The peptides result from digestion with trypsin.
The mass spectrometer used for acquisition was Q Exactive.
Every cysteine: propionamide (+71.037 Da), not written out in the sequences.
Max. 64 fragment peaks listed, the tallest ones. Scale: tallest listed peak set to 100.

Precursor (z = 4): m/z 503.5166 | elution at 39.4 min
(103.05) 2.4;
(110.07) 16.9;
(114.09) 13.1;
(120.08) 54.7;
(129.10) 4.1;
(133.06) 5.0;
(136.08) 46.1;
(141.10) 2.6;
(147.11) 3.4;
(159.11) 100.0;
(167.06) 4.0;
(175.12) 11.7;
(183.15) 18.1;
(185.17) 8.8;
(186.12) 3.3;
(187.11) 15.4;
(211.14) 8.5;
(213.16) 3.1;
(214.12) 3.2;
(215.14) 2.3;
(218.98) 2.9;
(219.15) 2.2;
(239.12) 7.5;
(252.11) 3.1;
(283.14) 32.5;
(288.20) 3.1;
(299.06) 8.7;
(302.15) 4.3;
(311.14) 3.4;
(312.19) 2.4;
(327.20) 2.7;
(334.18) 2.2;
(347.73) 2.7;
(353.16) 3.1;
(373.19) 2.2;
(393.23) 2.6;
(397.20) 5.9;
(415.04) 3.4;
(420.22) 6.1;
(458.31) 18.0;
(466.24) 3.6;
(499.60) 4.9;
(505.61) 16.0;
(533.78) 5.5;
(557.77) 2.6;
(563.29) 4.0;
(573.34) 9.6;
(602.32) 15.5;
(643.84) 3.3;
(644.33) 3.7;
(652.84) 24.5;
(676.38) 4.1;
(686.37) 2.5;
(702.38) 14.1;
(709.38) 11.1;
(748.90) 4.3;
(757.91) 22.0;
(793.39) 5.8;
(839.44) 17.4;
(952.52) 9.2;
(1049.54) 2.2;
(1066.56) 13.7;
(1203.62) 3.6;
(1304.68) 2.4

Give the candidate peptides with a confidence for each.
SVFYPLTHNLHEDGILR [99%]

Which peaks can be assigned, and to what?
110.07 → H immonium
120.08 → F immonium
136.08 → Y immonium
159.11 → a2
175.12 → y1
183.15 → internal PL-CO
187.11 → b2
211.14 → internal PL
215.14 → internal LT
239.12 → internal TH
252.11 → internal HN
283.14 → internal FY-CO
288.20 → y2
311.14 → internal FY
312.19 → internal PLT
334.18 → b3
353.16 → internal THN
420.22 → y7++
458.31 → y4
466.24 → internal LTHN
505.61 → y13+++
533.78 → y9++
563.29 → internal PLTHN
573.34 → y5
602.32 → y10++
643.84 → y11-H2O++
644.33 → y11-NH3++
652.84 → y11++
676.38 → internal PLTHNL
702.38 → y6
709.38 → y12++
748.90 → y13-H2O++
757.91 → y13++
839.44 → y7
952.52 → y8
1049.54 → y9-NH3
1066.56 → y9
1203.62 → y10
1304.68 → y11

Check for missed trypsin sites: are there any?
The peptide contains none.